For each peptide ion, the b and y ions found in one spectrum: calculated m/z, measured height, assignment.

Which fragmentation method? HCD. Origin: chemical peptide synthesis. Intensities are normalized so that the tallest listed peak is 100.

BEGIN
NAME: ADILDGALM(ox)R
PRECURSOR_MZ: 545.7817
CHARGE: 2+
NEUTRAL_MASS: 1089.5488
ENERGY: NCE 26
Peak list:
x=175.119 y=3 [y1]
x=187.071 y=7 [b2]
x=300.155 y=53 [b3]
x=322.154 y=4 [y2]
x=396.208 y=4 [y7++]
x=413.239 y=9 [b4]
x=435.238 y=8 [y3]
x=452.750 y=8 [y8++]
x=506.276 y=5 [y4]
x=528.266 y=6 [b5]
x=563.297 y=44 [y5]
x=656.325 y=2 [b7]
x=678.324 y=100 [y6]
x=791.408 y=65 [y7]
x=904.492 y=6 [y8]
x=1019.519 y=1 [y9]
END

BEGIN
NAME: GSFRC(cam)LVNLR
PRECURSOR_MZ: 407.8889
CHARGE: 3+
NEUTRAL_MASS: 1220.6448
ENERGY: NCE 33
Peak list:
x=145.061 y=63 [b2]
x=175.119 y=57 [y1]
x=288.203 y=16 [y2]
x=292.129 y=9 [b3]
x=304.634 y=1 [b5++]
x=361.176 y=1 [b6++]
x=387.718 y=3 [y6++]
x=402.246 y=100 [y3]
x=448.230 y=6 [b4]
x=465.769 y=20 [y7++]
x=501.314 y=53 [y4]
x=539.303 y=71 [y8++]
x=582.819 y=6 [y9++]
x=608.261 y=12 [b5]
x=614.398 y=76 [y5]
x=721.345 y=14 [b6]
x=774.429 y=69 [y6]
x=820.413 y=1 [b7]
END

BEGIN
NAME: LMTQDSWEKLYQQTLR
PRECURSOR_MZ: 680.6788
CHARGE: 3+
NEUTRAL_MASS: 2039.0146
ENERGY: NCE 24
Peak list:
x=175.119 y=2 [y1]
x=245.132 y=18 [b2]
x=346.180 y=3 [b3]
x=389.251 y=1 [y3]
x=404.719 y=1 [y6++]
x=517.309 y=4 [y4]
x=525.309 y=2 [y8++]
x=589.265 y=1 [b5]
x=589.830 y=2 [y9++]
x=616.803 y=1 [b10++]
x=645.368 y=7 [y5]
x=682.870 y=4 [y10++]
x=726.386 y=10 [y11++]
x=783.899 y=21 [y12++]
x=808.431 y=7 [y6]
x=847.928 y=15 [y13++]
x=898.452 y=100 [y14++]
x=921.515 y=3 [y7]
x=963.973 y=16 [y15++]
x=1119.514 y=1 [b9]
x=1232.598 y=1 [b10]
END

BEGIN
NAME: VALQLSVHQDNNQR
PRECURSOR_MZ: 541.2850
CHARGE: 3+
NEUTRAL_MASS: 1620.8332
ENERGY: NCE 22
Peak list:
x=171.113 y=25 [b2]
x=284.197 y=7 [b3]
x=412.255 y=4 [b4]
x=456.208 y=5 [y7++]
x=505.742 y=4 [y8++]
x=525.340 y=2 [b5]
x=531.263 y=2 [y4]
x=549.258 y=21 [y9++]
x=605.800 y=48 [y10++]
x=646.290 y=2 [y5]
x=669.829 y=50 [y11++]
x=726.371 y=100 [y12++]
x=761.890 y=48 [y13++]
x=774.349 y=2 [y6]
x=911.408 y=2 [y7]
END

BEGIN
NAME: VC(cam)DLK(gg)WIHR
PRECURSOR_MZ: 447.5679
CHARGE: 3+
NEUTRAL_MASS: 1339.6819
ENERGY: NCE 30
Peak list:
x=156.593 y=2 [y2++]
x=175.119 y=47 [y1]
x=260.106 y=14 [b2]
x=306.174 y=2 [y4++]
x=312.178 y=69 [y2]
x=375.133 y=11 [b3]
x=425.262 y=49 [y3]
x=427.243 y=20 [y5++]
x=483.785 y=24 [y6++]
x=488.217 y=4 [b4]
x=541.299 y=35 [y7++]
x=583.792 y=3 [b8++]
x=611.341 y=100 [y4]
x=621.314 y=88 [y8++]
x=853.479 y=32 [y5]
x=966.563 y=11 [y6]
x=1081.590 y=4 [y7]
END

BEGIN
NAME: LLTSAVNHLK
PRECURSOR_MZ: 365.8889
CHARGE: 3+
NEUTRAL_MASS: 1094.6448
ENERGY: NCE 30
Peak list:
x=147.113 y=57 [y1]
x=227.175 y=32 [b2]
x=260.197 y=31 [y2]
x=305.687 y=11 [y5++]
x=341.206 y=22 [y6++]
x=384.722 y=35 [y7++]
x=397.256 y=38 [y3]
x=435.246 y=18 [y8++]
x=511.299 y=63 [y4]
x=610.367 y=58 [y5]
x=681.404 y=100 [y6]
x=768.436 y=86 [y7]
x=869.484 y=22 [y8]
END

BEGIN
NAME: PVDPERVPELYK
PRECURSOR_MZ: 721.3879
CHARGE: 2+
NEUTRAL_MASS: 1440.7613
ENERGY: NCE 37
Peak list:
x=147.113 y=57 [y1]
x=197.128 y=29 [b2]
x=310.176 y=50 [y2]
x=312.155 y=48 [b3]
x=347.680 y=2 [b6++]
x=397.214 y=4 [b7++]
x=423.260 y=14 [y3]
x=445.740 y=2 [b8++]
x=452.766 y=1 [y7++]
x=510.261 y=13 [b9++]
x=538.251 y=2 [b5]
x=552.303 y=3 [y4]
x=565.814 y=32 [y9++]
x=566.803 y=4 [b10++]
x=623.327 y=3 [y10++]
x=648.335 y=1 [b11++]
x=649.356 y=19 [y5]
x=672.862 y=3 [y11++]
x=694.352 y=16 [b6]
x=748.424 y=4 [y6]
x=890.473 y=2 [b8]
x=904.525 y=9 [y7]
x=1019.516 y=76 [b9]
x=1033.568 y=3 [y8]
x=1130.620 y=100 [y9]
x=1132.600 y=28 [b10]
x=1245.647 y=19 [y10]
x=1295.663 y=6 [b11]
x=1344.716 y=7 [y11]
END